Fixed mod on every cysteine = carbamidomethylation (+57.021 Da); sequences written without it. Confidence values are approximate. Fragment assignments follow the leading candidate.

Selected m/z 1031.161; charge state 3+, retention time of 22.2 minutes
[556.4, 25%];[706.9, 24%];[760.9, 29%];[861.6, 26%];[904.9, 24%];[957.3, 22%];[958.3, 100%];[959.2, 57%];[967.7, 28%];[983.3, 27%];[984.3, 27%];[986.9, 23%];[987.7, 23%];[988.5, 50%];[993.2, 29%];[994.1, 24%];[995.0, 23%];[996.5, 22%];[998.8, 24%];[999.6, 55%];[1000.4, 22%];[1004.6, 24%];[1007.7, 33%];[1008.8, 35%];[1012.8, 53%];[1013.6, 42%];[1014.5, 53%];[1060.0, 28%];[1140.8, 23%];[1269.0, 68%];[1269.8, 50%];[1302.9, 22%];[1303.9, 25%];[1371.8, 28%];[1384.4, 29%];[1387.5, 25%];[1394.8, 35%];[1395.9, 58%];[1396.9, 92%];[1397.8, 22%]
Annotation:
m/z 556.4: y6
m/z 1394.8: y14
m/z 904.9: y19(2+)
m/z 1007.7: y31(3+)
m/z 1371.8: b14
m/z 1269.0: b26(2+)
m/z 1395.9: b29(2+) +PSA
m/z 1387.5: b29-H2O(2+)
Match: AKPAAQSEEETAASPAASPTPQSAQEPSAPGK
Probability: 60%
Not ruled out: n/a
Neutral mass: 3090.461 Da

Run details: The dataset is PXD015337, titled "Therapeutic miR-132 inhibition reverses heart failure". In terms of species, the sample is from Rattus norvegicus. Sample conditions: material: neonatal rat cardiomyocytes, membrane protein fraction. The proteins were cleaved with trypsin. The peptides were measured on Orbitrap Fusion Lumos. The fragment scans are low resolution (about ±0.5 m/z).